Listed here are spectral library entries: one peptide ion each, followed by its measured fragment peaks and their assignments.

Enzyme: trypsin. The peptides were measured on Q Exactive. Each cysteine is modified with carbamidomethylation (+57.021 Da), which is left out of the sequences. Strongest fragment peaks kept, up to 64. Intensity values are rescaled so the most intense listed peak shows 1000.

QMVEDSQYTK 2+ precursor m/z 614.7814
MZ = 101.0700, int = 527, annotation = a1
MZ = 102.0557, int = 108, annotation = immonium E
MZ = 104.0533, int = 42, annotation = immonium M
MZ = 105.0663, int = 89
MZ = 129.1027, int = 300, annotation = y1-H2O
MZ = 130.0867, int = 225, annotation = y1-NH3
MZ = 136.0761, int = 429, annotation = immonium Y
MZ = 139.0869, int = 84
MZ = 147.1132, int = 352, annotation = y1
MZ = 166.0976, int = 164
MZ = 167.0820, int = 1000
MZ = 183.1138, int = 39
MZ = 184.1084, int = 559
MZ = 198.0881, int = 46, annotation = int. SQ-H2O
MZ = 201.1240, int = 118
MZ = 203.1211, int = 93
MZ = 214.1014, int = 538
MZ = 215.0851, int = 103
MZ = 216.0992, int = 314, annotation = int. SQ
MZ = 229.1189, int = 156, annotation = int. VE
MZ = 230.1504, int = 128, annotation = y2-H2O
MZ = 232.1120, int = 280, annotation = a2
MZ = 242.0964, int = 453, annotation = b2-H2O
MZ = 243.0788, int = 76, annotation = b2-NH3
MZ = 245.0772, int = 90, annotation = int. ED
MZ = 248.1610, int = 413, annotation = y2
MZ = 260.1068, int = 114, annotation = b2
MZ = 265.1191, int = 39, annotation = int. YT
MZ = 313.1158, int = 137, annotation = int. DSQ-H2O
MZ = 314.0987, int = 76
MZ = 331.1247, int = 173, annotation = int. DSQ
MZ = 341.1649, int = 124, annotation = b3-H2O
MZ = 342.1484, int = 80, annotation = b3-NH3
MZ = 344.1463, int = 42, annotation = int. VED
MZ = 359.1731, int = 38, annotation = b3
MZ = 374.2489, int = 45
MZ = 379.1620, int = 68, annotation = int. SQY
MZ = 411.2249, int = 425, annotation = y3
MZ = 424.1469, int = 67
MZ = 442.1575, int = 110
MZ = 460.1666, int = 39, annotation = int. EDSQ
MZ = 470.2101, int = 78, annotation = b4-H2O
MZ = 486.2346, int = 96
MZ = 503.2950, int = 113
MZ = 521.2722, int = 41, annotation = y4-H2O
MZ = 522.2561, int = 53, annotation = y4-NH3
MZ = 585.2324, int = 214, annotation = b5-H2O
MZ = 605.7715, int = 43, annotation = prec-H2O++
MZ = 618.3213, int = 69
MZ = 626.3154, int = 362, annotation = y5
MZ = 672.2639, int = 117, annotation = b6-H2O
MZ = 674.3474, int = 104
MZ = 731.4041, int = 95
MZ = 741.3466, int = 404, annotation = y6
MZ = 744.4038, int = 44
MZ = 782.3152, int = 39
MZ = 800.3249, int = 188, annotation = b7-H2O
MZ = 802.4457, int = 306
MZ = 852.3679, int = 213, annotation = y7-H2O
MZ = 870.3817, int = 420, annotation = y7
MZ = 901.5033, int = 189
MZ = 963.3924, int = 38, annotation = b8-H2O
MZ = 969.4492, int = 292, annotation = y8
MZ = 1011.5472, int = 49
Estimated confidence: 99%

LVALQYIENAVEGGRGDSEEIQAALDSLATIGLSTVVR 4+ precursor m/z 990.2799
MZ = 101.0710, int = 145, annotation = immonium Q
MZ = 102.0556, int = 33, annotation = immonium E
MZ = 157.1340, int = 89, annotation = int. AL-CO
MZ = 171.1132, int = 39, annotation = int. VA
MZ = 173.1285, int = 42, annotation = int. SL-CO
MZ = 175.1195, int = 157, annotation = y1
MZ = 185.1295, int = 93, annotation = int. AL
MZ = 185.1654, int = 240, annotation = a2
MZ = 187.1449, int = 40
MZ = 200.1034, int = 61, annotation = int. QA
MZ = 201.1236, int = 54, annotation = int. SL
MZ = 213.1604, int = 288, annotation = b2
MZ = 229.1197, int = 37, annotation = int. VE
MZ = 242.1507, int = 112, annotation = int. LQ
MZ = 257.1617, int = 53, annotation = y2-NH3
MZ = 268.1667, int = 34
MZ = 274.1880, int = 68, annotation = y2
MZ = 284.1974, int = 352, annotation = b3
MZ = 298.1411, int = 60, annotation = int. LDS-H2O
MZ = 313.1879, int = 126, annotation = int. ALQ
MZ = 316.1523, int = 49, annotation = int. LDS
MZ = 369.2863, int = 58, annotation = a4
MZ = 371.1926, int = 39, annotation = int. EIQ
MZ = 373.2563, int = 35, annotation = y3
MZ = 397.2825, int = 86, annotation = b4
MZ = 405.2142, int = 39, annotation = int. LQY
MZ = 474.3047, int = 151, annotation = y4
MZ = 476.2542, int = 52, annotation = int. ALQY
MZ = 525.3439, int = 68, annotation = b5
MZ = 541.2731, int = 40
MZ = 558.2985, int = 34
MZ = 561.3372, int = 301, annotation = y5
MZ = 575.3179, int = 32
MZ = 589.3368, int = 62
MZ = 674.4216, int = 236, annotation = y6
MZ = 688.4037, int = 100, annotation = b6
MZ = 702.3114, int = 38
MZ = 731.4420, int = 1000, annotation = y7
MZ = 788.3178, int = 85
MZ = 801.4888, int = 43, annotation = b7
MZ = 815.4088, int = 33
MZ = 844.5286, int = 315, annotation = y8
MZ = 917.3574, int = 80
MZ = 945.5758, int = 534, annotation = y9
MZ = 998.5949, int = 61, annotation = y10-H2O
MZ = 1016.6130, int = 704, annotation = y10
MZ = 1030.4500, int = 46
MZ = 1057.5098, int = 47, annotation = b20-NH3++
MZ = 1115.6094, int = 60, annotation = b10
MZ = 1116.5679, int = 47
MZ = 1129.7067, int = 51, annotation = y11
MZ = 1130.6914, int = 41
MZ = 1158.5031, int = 45
MZ = 1201.5173, int = 48
MZ = 1216.7175, int = 118
MZ = 1257.5791, int = 42
MZ = 1330.5796, int = 50
MZ = 1331.7888, int = 86
MZ = 1332.7710, int = 67
MZ = 1443.6506, int = 52
MZ = 1918.8717, int = 105
MZ = 2002.9797, int = 51
MZ = 2131.0310, int = 396, annotation = b20
MZ = 2244.1013, int = 101, annotation = b21
Estimated confidence: 99%

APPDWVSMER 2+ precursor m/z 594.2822
MZ = 102.0557, int = 13, annotation = immonium E
MZ = 104.0537, int = 35, annotation = immonium M
MZ = 110.0717, int = 17
MZ = 116.0711, int = 12
MZ = 120.0814, int = 68
MZ = 126.0553, int = 30
MZ = 129.1029, int = 72
MZ = 130.0655, int = 13
MZ = 130.0866, int = 17
MZ = 136.0764, int = 71
MZ = 141.1027, int = 420, annotation = a2
MZ = 147.1132, int = 16
MZ = 158.0923, int = 23, annotation = y1-NH3
MZ = 167.0560, int = 11
MZ = 169.0976, int = 148, annotation = b2
MZ = 175.1194, int = 190, annotation = y1
MZ = 183.1494, int = 23
MZ = 185.0920, int = 41, annotation = int. PD-CO
MZ = 195.1133, int = 14, annotation = int. PP
MZ = 213.0875, int = 114, annotation = int. PD
MZ = 239.0955, int = 24
MZ = 269.1249, int = 25
MZ = 285.0103, int = 57
MZ = 287.1349, int = 29, annotation = y2-NH3
MZ = 299.0616, int = 26
MZ = 302.1142, int = 18, annotation = int. DW
MZ = 310.1409, int = 41, annotation = int. PPD
MZ = 317.1765, int = 136
MZ = 348.1014, int = 16
MZ = 355.0707, int = 41
MZ = 399.1671, int = 110, annotation = int. PDW
MZ = 435.2032, int = 16, annotation = y3
MZ = 470.2368, int = 11
MZ = 498.2362, int = 16, annotation = int. PDWV
MZ = 505.2106, int = 14, annotation = y4-NH3
MZ = 522.2355, int = 153, annotation = y4
MZ = 545.3417, int = 18
MZ = 585.2659, int = 14, annotation = int. PDWVS
MZ = 621.3030, int = 132, annotation = y5
MZ = 755.4814, int = 66
MZ = 789.3701, int = 16, annotation = y6-H2O
MZ = 797.4510, int = 11
MZ = 807.3840, int = 458, annotation = y6
MZ = 922.4108, int = 195, annotation = y7
MZ = 1002.4479, int = 28
MZ = 1019.4645, int = 1000, annotation = y8
MZ = 1116.5154, int = 225, annotation = y9
Estimated confidence: 99%

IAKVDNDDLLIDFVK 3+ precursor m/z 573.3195
MZ = 102.0557, int = 31
MZ = 120.0815, int = 780, annotation = immonium F
MZ = 129.1026, int = 1000, annotation = y1-H2O
MZ = 130.0869, int = 211, annotation = y1-NH3
MZ = 136.0754, int = 23
MZ = 147.1131, int = 416, annotation = y1
MZ = 157.1338, int = 155, annotation = a2
MZ = 167.0822, int = 117
MZ = 183.1135, int = 42
MZ = 183.1494, int = 49
MZ = 185.0923, int = 24
MZ = 185.1291, int = 109, annotation = b2
MZ = 199.1810, int = 280, annotation = int. LL-CO
MZ = 200.1400, int = 173, annotation = int. AK
MZ = 201.1245, int = 108, annotation = int. DL-CO
MZ = 205.1019, int = 35
MZ = 207.1130, int = 127
MZ = 219.1501, int = 128, annotation = int. FV-CO
MZ = 227.1757, int = 173, annotation = int. LL
MZ = 228.1717, int = 23, annotation = y2-H2O
MZ = 229.1186, int = 234, annotation = int. DL
MZ = 230.0770, int = 46, annotation = int. DN
MZ = 233.1645, int = 23
MZ = 235.1083, int = 206, annotation = int. DF-CO
MZ = 246.1817, int = 316, annotation = y2
MZ = 247.1448, int = 38, annotation = int. FV
MZ = 256.1652, int = 35
MZ = 263.1037, int = 249, annotation = int. DF
MZ = 272.1748, int = 24
MZ = 299.2094, int = 32, annotation = int. AKV
MZ = 313.2236, int = 43, annotation = b3
MZ = 342.2034, int = 356, annotation = int. DLL
MZ = 345.1056, int = 58, annotation = int. DND
MZ = 362.1718, int = 75, annotation = int. DFV
MZ = 376.1876, int = 382, annotation = int. IDF
MZ = 393.2511, int = 307, annotation = y3
MZ = 412.2912, int = 165, annotation = b4
MZ = 414.2345, int = 44, annotation = int. AKVD
MZ = 447.2585, int = 61
MZ = 455.2865, int = 27, annotation = int. DLLI
MZ = 460.1317, int = 70, annotation = int. DNDD
MZ = 461.2774, int = 95
MZ = 475.2580, int = 107, annotation = int. IDFV
MZ = 489.2745, int = 112, annotation = int. LIDF
MZ = 508.2795, int = 451, annotation = y4
MZ = 527.3210, int = 57, annotation = b5
MZ = 559.1999, int = 58
MZ = 621.3612, int = 604, annotation = y5
MZ = 626.2773, int = 25
MZ = 643.3106, int = 91
MZ = 669.2797, int = 34
MZ = 670.2712, int = 60
MZ = 687.2921, int = 178
MZ = 734.4475, int = 492, annotation = y6
MZ = 741.3043, int = 42
MZ = 756.3845, int = 117, annotation = b7
MZ = 758.3302, int = 238
MZ = 772.3690, int = 27
MZ = 800.3811, int = 24
MZ = 847.5261, int = 88, annotation = y7
MZ = 854.3992, int = 93, annotation = b8-NH3
MZ = 871.4180, int = 570, annotation = b8
MZ = 966.4882, int = 35, annotation = b9-H2O
MZ = 984.4934, int = 107, annotation = b9
Estimated confidence: 99%

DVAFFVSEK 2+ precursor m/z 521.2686
MZ = 102.0542, int = 30, annotation = immonium E
MZ = 110.0719, int = 24
MZ = 120.0813, int = 357, annotation = immonium F
MZ = 127.0873, int = 96
MZ = 128.0712, int = 13
MZ = 129.1029, int = 82, annotation = y1-H2O
MZ = 130.0866, int = 49, annotation = y1-NH3
MZ = 136.0760, int = 52
MZ = 142.0869, int = 120
MZ = 143.1179, int = 19
MZ = 147.0768, int = 18
MZ = 147.1131, int = 103, annotation = y1
MZ = 149.0453, int = 13
MZ = 158.0928, int = 15
MZ = 167.0557, int = 33
MZ = 169.0975, int = 59
MZ = 169.1338, int = 17
MZ = 170.0816, int = 25
MZ = 173.1290, int = 14
MZ = 175.0724, int = 10
MZ = 175.1196, int = 53
MZ = 187.1085, int = 1000, annotation = a2
MZ = 189.0876, int = 18, annotation = int. SE-CO
MZ = 191.1183, int = 94, annotation = int. AF-CO
MZ = 201.1238, int = 15
MZ = 207.1132, int = 22
MZ = 215.1033, int = 250, annotation = b2
MZ = 217.0832, int = 22, annotation = int. SE
MZ = 217.1381, int = 18
MZ = 219.1134, int = 123, annotation = int. AF
MZ = 219.1489, int = 50, annotation = int. FV-CO
MZ = 240.1342, int = 24
MZ = 247.1439, int = 30, annotation = int. FV
MZ = 257.1246, int = 18
MZ = 258.1455, int = 71, annotation = a3
MZ = 261.0915, int = 12
MZ = 267.1503, int = 51, annotation = int. FF-CO
MZ = 270.1453, int = 30
MZ = 271.1772, int = 12
MZ = 276.1562, int = 36, annotation = y2
MZ = 286.1404, int = 59, annotation = b3
MZ = 288.2040, int = 12
MZ = 295.1447, int = 77, annotation = int. FF
MZ = 300.0628, int = 40
MZ = 316.1657, int = 16, annotation = int. FVS-H2O
MZ = 321.1604, int = 28
MZ = 334.1786, int = 21, annotation = int. FVS
MZ = 345.1777, int = 16, annotation = y3-H2O
MZ = 363.1882, int = 235, annotation = y3
MZ = 366.1822, int = 130, annotation = int. AFF
MZ = 462.2565, int = 117, annotation = y4
MZ = 492.2947, int = 41
MZ = 597.1177, int = 55
MZ = 601.1124, int = 55
MZ = 609.3255, int = 110, annotation = y5
MZ = 621.3334, int = 43
MZ = 692.9421, int = 23
MZ = 752.3817, int = 75
MZ = 756.4008, int = 49, annotation = y6
MZ = 757.3944, int = 18
MZ = 827.4340, int = 117, annotation = y7
Estimated confidence: 99%